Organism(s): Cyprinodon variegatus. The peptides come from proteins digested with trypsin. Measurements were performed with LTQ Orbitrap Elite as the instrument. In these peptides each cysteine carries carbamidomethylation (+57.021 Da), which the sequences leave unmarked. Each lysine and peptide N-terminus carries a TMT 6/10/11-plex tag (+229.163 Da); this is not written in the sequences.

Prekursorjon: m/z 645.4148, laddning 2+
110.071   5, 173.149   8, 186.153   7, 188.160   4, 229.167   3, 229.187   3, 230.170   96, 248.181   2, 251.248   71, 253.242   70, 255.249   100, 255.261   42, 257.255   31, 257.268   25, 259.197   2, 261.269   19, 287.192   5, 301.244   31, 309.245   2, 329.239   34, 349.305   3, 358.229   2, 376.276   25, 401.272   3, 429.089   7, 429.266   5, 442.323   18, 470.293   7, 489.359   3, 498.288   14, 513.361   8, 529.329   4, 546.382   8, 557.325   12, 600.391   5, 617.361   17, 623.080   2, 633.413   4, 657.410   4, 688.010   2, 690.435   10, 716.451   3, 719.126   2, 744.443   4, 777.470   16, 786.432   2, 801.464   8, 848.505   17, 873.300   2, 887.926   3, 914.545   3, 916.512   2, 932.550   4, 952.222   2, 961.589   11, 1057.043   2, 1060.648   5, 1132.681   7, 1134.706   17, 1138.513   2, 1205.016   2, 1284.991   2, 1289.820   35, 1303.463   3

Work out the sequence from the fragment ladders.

The uncharged mass of the precursor at m/z 645.4148 (2+) is 1288.815 Da.

The y-ion series, read from the C-terminus, with a start of 19.018 (water plus a proton):
y1 376.276: +357.258 = K(+229.16)
y2 489.359: +113.083 = L/I
y3 546.382: +57.023 = G
y4 633.413: +87.031 = S
y5 690.435: +57.022 = G
y6 777.470: +87.035 = S
y7 848.505: +71.035 = A
y8 961.589: +113.084 = L/I
MH+ - last y ion: 328.23 = V with the terminal +229.16

b ladder, read from the N-terminal end, beginning with a proton (1.007):
b1 329.239: +328.232 = V with the terminal +229.16
b2 442.323: +113.084 = L/I
b3 513.361: +71.038 = A
b4 600.391: +87.030 = S
b5 657.410: +57.019 = G
b6 744.443: +87.033 = S
b7 801.464: +57.021 = G
b8 914.545: +113.081 = L/I
Whole peptide (MH+, less water) minus the last b ion: 357.27 = K(+229.16)

The peptide VLASGSGLK is the match, with a theoretical mass of 1288.812 Da. Telling L from I takes more than these masses.

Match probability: 99%
Assignments: 376.276: y1; 489.359: y2; 546.382: y3; 633.413: y4; 690.435: y5; 777.470: y6; 848.505: y7; 961.589: y8; 329.239: b1; 442.323: b2; 513.361: b3; 600.391: b4; 657.410: b5; 744.443: b6; 801.464: b7; 914.545: b8; 301.244: a1; 716.451: a6; 1289.820: precursor; 230.170: tag ion